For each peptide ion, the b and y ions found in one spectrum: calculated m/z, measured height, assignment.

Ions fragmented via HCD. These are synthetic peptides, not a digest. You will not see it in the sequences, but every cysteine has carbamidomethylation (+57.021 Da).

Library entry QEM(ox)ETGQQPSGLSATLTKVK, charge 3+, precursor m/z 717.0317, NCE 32
147.113	184	y1
246.181	105	y2
258.108	79	b2
374.276	79	y3
475.324	105	y4
509.319	79	y10++
552.835	79	y11++
588.408	79	y5
601.361	789	y12++
635.234	79	b5
689.456	158	y6
692.256	53	b6
757.930	158	y15++
760.493	210	y7
808.454	79	y16++
820.314	158	b7
847.525	631	y8
872.976	79	y17++
946.493	53	y18++
948.373	105	b8
960.609	105	y9
1017.630	263	y10
1104.662	263	y11
1201.715	999	y12

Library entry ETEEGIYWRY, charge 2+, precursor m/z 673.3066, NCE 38
182.081	90	y1
231.098	220	b2
338.182	210	y2
360.140	60	b3
524.262	619	y3
687.325	999	y4
800.409	180	y5
857.430	849	y6
986.473	450	y7
1115.516	270	y8
1216.563	40	y9

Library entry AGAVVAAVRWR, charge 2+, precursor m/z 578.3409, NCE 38
129.066	210	b2
175.119	509	y1
200.103	999	b3
299.171	549	b4
344.206	50	y5++
361.198	150	y2
379.725	110	y6++
398.240	150	b5
429.259	180	y7++
469.277	50	b6
478.793	200	y8++
514.312	150	y9++
517.299	40	y3
540.314	30	b7
542.822	160	y10++
616.368	60	y4
687.405	150	y5
758.442	400	y6
795.484	130	b9
857.510	360	y7
956.579	50	y8
981.563	40	b10

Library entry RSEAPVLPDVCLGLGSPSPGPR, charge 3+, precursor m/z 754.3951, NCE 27
377.216	10	b7++
426.246	70	y4
444.220	40	b4
483.256	20	b9++
513.278	10	y5
532.790	40	b10++
599.306	30	y12++
610.331	220	y6
612.806	60	b11++
640.341	100	b6
648.840	20	y13++
669.348	50	b12++
697.363	140	y7
697.858	130	b13++
753.425	470	b7
754.384	999	y8
754.880	260	y15++
782.911	20	b15++
811.422	10	y16++
826.427	20	b16++
867.468	100	y9
924.490	320	y10
965.505	100	b9
1037.574	70	y11
1064.573	110	b10
1197.604	60	y12
1224.604	80	b11
1337.688	20	b12
1394.710	50	b13
1508.753	30	y15

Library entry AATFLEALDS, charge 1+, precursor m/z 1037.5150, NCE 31
244.129	623	b3
391.198	675	b4
504.282	753	b5
633.324	999	b6
704.361	843	b7
817.445	117	b8

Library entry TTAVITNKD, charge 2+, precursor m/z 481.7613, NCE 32
203.103	680	b2
262.140	483	y2
274.140	373	b3
373.208	220	b4
376.183	505	y3
477.230	977	y4
590.314	999	y5
689.383	516	y6
760.420	702	y7